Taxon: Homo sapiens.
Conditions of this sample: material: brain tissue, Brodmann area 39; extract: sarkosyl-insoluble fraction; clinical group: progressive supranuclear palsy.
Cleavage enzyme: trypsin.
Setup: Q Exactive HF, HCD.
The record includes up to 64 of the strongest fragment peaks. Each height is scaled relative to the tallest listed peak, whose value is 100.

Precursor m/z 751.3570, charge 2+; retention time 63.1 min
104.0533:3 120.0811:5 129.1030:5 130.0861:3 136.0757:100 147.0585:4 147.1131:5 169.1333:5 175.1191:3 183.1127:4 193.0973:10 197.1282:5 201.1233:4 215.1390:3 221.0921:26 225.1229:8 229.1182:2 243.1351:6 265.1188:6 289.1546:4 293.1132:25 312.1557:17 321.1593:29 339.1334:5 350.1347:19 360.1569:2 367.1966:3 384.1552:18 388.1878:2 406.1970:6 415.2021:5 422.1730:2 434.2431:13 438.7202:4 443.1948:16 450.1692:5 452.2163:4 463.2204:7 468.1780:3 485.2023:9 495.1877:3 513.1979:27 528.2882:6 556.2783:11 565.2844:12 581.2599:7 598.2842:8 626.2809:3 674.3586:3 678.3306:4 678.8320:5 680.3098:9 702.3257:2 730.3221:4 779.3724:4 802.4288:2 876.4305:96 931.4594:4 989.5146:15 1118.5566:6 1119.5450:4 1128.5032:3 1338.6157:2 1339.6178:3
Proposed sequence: YGYEIPVDMLC[Propionamide]K (99%)
Chemical formula: C68H104N14O20S2 | Precursor mass error: +0.1 ppm | Share of listed intensity explained: 85% | Bonds covered: 10 of 11 | Protein match: Proteasome subunit alpha type-6 (PSMA6, P60900) | Neutral mass: 1500.699 Da | Residues the ladder does not order: Y1-G2
Marked peaks: 104.0533 M immonium; 129.1030 y(1)-H2O; 130.0861 y(1)-NH3; 136.0757 Y immonium; 147.1131 y(1); 169.1333 internal PV-CO; 193.0973 a(2); 197.1282 internal PV; 215.1390 internal EI-CO; 221.0921 b(2); 225.1229 internal EI-H2O; 243.1351 internal EI; 265.1188 internal YE-CO; 293.1132 internal YE; 312.1557 internal PVD; 321.1593 y(2); 350.1347 internal GYE; 360.1569 internal DML; 384.1552 b(3); 388.1878 internal YEI-H2O; 406.1970 internal YEI; 434.2431 y(3); 438.7202 y(7)²⁺; 443.1948 internal PVDM; 463.2204 internal GYEI; 485.2023 a(4); 495.1877 b(4)-H2O; 513.1979 b(4); 556.2783 internal PVDML; 565.2844 y(4); 598.2842 a(5); 626.2809 b(5); 680.3098 y(5); 730.3221 internal PVDMLC[Propionamide]; 779.3724 y(6); 876.4305 y(7); 989.5146 y(8); 1118.5566 y(9)